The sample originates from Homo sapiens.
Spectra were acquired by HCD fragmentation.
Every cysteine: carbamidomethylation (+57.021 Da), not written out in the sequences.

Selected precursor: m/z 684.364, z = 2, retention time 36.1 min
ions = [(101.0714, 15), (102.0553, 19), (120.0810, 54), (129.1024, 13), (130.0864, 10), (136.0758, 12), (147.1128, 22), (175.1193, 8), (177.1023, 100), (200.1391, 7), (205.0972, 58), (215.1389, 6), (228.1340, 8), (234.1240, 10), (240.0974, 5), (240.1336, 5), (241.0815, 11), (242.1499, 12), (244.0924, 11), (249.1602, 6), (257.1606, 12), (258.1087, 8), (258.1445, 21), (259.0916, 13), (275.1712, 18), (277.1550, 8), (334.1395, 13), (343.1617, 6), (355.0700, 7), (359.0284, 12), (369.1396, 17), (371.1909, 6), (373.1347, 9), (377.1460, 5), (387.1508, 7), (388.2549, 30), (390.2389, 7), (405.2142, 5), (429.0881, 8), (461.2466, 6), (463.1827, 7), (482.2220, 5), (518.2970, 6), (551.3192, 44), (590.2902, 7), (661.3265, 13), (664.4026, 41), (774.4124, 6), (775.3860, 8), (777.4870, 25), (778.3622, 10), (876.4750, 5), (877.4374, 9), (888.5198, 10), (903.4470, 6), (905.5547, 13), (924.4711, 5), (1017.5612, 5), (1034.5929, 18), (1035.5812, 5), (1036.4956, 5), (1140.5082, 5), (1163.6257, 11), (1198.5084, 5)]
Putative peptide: GFEEQILYLQK [0.99]
Modifications: none | Theoretical neutral mass: 1366.7133 Da | Matched intensity: 76% | Bonds covered: 9 of 10 | From protein: GRIP and coiled-coil domain-containing protein 2 (GCC2, Q8IWJ2) | Protein positions: 193-203 | Taxon: Homo sapiens | Order taken from the database: G1-F2
Fragment matches: 147.11 y1, 275.17 y2, 388.25 y3, 551.32 y4, 664.40 y5, 777.49 y6, 1034.59 y8, 1163.63 y9, 205.10 b2, 334.14 b3, 463.18 b4, 129.10 y1-18, 130.09 y1-17, 257.16 y2-18, 258.14 y2-17, 888.52 y7-17, 1017.56 y8-17, 177.10 a2, 240.10 int. EQ-18, 241.08 int. EE-18, 242.15 int. QI, 249.16 int. LY-28, 258.11 int. EQ, 259.09 int. EE, 277.16 int. LY, 369.14 int. EEQ-18, 371.19 int. EQI, 387.15 int. EEQ, 390.24 int. ILY, 405.21 int. YLQ, 518.30 int. QILY, 101.07 immonium Q, 102.06 immonium E, 120.08 immonium F, 136.08 immonium Y